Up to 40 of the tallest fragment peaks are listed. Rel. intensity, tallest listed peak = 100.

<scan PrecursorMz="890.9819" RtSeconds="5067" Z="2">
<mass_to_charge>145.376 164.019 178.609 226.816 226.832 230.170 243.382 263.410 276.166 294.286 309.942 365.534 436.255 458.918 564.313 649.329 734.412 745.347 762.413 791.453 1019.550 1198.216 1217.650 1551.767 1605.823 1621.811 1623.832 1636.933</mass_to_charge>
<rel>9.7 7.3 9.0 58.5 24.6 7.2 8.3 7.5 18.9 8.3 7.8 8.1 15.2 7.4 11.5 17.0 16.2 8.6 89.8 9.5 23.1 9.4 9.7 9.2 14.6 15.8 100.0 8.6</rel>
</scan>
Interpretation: [+304.2071]-MQAVGLDLPFQ[+0.9840]TR (prob. 95%)
Monoisotopic mass: 1779.9514 Da | Mass error: -1.2 ppm | Intensity explained: 37% | Order taken from the database: A3-V4, G5-D7, P9-Q11, T12-R13
Annotation:
m/z 276.166: y2
m/z 649.329: y5
m/z 762.413: y6
m/z 1217.650: y11
m/z 436.255: b1
m/z 564.313: b2
m/z 734.412: b4
m/z 1019.550: b7

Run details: Enzyme: trypsin. Spectra from Orbitrap Fusion Lumos.